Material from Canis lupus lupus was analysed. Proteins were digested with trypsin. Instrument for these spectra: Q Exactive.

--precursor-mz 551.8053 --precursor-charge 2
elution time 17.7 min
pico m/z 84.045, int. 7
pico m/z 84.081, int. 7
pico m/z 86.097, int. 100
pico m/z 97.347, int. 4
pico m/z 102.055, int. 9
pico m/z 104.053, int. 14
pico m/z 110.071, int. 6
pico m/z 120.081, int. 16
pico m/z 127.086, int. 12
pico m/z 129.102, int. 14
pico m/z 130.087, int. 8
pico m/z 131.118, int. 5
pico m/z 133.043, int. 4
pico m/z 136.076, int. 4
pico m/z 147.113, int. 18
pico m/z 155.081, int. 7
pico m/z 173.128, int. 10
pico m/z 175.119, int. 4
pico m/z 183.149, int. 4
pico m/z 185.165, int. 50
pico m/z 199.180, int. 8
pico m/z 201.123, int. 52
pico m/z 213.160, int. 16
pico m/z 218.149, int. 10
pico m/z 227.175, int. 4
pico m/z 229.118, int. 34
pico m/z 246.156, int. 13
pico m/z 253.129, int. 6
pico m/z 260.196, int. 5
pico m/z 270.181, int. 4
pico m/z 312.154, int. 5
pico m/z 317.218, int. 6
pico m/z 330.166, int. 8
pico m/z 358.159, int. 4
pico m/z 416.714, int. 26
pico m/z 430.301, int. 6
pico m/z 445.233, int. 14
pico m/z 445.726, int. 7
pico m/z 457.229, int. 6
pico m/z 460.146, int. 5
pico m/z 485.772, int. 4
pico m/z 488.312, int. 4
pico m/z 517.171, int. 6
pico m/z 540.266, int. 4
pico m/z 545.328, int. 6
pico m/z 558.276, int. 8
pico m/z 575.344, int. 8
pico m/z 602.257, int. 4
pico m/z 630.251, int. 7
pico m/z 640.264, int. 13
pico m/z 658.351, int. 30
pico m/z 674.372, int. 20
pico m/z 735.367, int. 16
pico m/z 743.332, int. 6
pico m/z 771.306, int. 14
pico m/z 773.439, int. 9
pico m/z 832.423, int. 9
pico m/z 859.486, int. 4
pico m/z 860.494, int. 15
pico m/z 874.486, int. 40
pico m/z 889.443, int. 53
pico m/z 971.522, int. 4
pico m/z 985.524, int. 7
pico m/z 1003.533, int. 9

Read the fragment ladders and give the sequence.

Taking the precursor at m/z 551.8053 with its charge of 2+, we get a neutral mass of 1101.596 Da.

Series: y; read from: C-terminus; start: water plus a proton (19.018):
y1 147.113: +128.095 = K
y2 218.149: +71.036 = A
y3 317.218: +99.069 = V
y4 430.301: +113.083 = L/I
y5 545.328: +115.027 = D
y6 674.372: +129.044 = E
y7 773.439: +99.067 = V
y8 874.486: +101.047 = T
y9 1003.533: +129.047 = E
MH+ - last y ion: 99.07 = V

From a start of one proton (1.007), the b ions read from the N-terminal end:
b2 229.118: +228.111 = perhaps D + L/I, or E + V, or M + P (order unknown)
b3 330.166: +101.048 = T
b5 558.276: +228.110 = perhaps D + L/I, or E + V, or M + P (order unknown)

Result: VETVEDLVAK, 1101.592 Da (calculated). The mass differences alone cannot distinguish L from I.

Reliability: near certain
Fragment matches: 147.113: y1 +K, 218.149: y2 +A, 317.218: y3 +V, 430.301: y4 +L, 545.328: y5 +D, 674.372: y6 +E, 773.439: y7 +V, 874.486: y8 +T, 1003.533: y9 +E, 229.118: b2 +VE, 330.166: b3 +T, 558.276: b5 +VE, 129.102: y1-H2O, 130.087: y1-NH3, 985.524: y9-H2O, 312.154: b3-H2O, 540.266: b5-H2O, 201.123: a2, 185.165: LV-CO internal, 213.160: LV internal, 358.159: EDL internal, 457.229: VEDL internal, 84.045: imm. E-H2O, 84.081: imm. K-NH3, 86.097: imm. L/I, 102.055: imm. E